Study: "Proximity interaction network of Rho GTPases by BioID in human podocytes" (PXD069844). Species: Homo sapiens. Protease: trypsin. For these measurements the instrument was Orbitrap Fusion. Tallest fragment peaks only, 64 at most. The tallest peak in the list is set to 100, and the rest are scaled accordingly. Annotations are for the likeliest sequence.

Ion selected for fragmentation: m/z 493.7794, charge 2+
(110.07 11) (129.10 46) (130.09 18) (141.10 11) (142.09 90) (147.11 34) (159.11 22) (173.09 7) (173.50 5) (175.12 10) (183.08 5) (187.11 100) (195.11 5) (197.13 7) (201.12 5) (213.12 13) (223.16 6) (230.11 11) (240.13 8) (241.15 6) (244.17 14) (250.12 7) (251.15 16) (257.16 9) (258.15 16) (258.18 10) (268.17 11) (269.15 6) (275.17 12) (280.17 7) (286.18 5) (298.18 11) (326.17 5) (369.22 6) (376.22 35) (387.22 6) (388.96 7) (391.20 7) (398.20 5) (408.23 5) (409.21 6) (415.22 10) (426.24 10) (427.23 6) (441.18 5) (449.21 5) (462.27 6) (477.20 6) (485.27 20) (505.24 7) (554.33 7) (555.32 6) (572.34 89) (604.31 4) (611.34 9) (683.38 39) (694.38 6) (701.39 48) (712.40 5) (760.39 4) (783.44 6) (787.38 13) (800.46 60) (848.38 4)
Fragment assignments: [(147.11, "y(1) +K"), (275.17, "y(2) +Q"), (376.22, "y(3) +T"), (572.34, "y(5) +PV"), (701.39, "y(6) +E"), (800.46, "y(7) +V"), (286.18, "b(2) +K(+58.01)V"), (415.22, "b(3) +E"), (611.34, "b(5) +PV"), (712.40, "b(6) +T"), (129.10, "y(1)-H2O"), (130.09, "y(1)-NH3"), (257.16, "y(2)-H2O"), (258.15, "y(2)-NH3"), (554.33, "y(5)-H2O"), (555.32, "y(5)-NH3"), (683.38, "y(6)-H2O"), (783.44, "y(7)-NH3"), (268.17, "b(2)-H2O"), (269.15, "b(2)-NH3"), (398.20, "b(3)-NH3"), (694.38, "b(6)-H2O"), (159.11, "a(1)"), (258.18, "a(2)"), (387.22, "a(3)"), (485.27, "precursor-NH3++"), (197.13, "int(PV)"), (201.12, "int(VT)"), (230.11, "int(TQ)"), (280.17, "int(PVT-H2O)"), (298.18, "int(PVT)"), (326.17, "int(VEP)"), (426.24, "int(PVTQ)")]
Top hit: K(+58.01)VEPVTQK
P(correct): 0.75
Measured neutral mass: 985.544 Da